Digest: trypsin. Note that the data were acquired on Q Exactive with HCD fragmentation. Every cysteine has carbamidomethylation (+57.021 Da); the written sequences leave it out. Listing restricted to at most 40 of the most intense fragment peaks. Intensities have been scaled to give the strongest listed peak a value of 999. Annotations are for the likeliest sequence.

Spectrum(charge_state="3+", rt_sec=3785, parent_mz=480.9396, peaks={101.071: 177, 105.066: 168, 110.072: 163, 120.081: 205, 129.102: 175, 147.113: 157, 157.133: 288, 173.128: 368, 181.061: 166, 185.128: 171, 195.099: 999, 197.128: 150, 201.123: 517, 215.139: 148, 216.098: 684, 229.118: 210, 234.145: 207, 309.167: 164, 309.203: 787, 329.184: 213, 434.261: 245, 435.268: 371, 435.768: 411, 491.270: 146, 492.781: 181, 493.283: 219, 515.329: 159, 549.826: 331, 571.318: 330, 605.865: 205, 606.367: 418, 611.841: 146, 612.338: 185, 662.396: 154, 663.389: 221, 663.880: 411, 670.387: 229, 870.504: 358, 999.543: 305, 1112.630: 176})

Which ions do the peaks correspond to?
{"y1": 147.113, "y2": 234.145, "y4": 434.261, "y6": 670.387, "y9": 999.543, "y10": 1112.630, "b2": 201.123, "b3": 329.184, "y1-H2O": 129.102, "y9-H2O++": 491.270, "y11-H2O++": 611.841, "y11-NH3++": 612.338, "a2": 173.128, "imm Q": 101.071, "imm H": 110.072}

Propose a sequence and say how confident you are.
ISQLESLVHSLSK
Confidence in the match: 99%
Not ruled out: none

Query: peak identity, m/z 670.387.
The ion at m/z 670.387 is y6, corresponding to the last 6 residues (VHSLSK), charge 1+.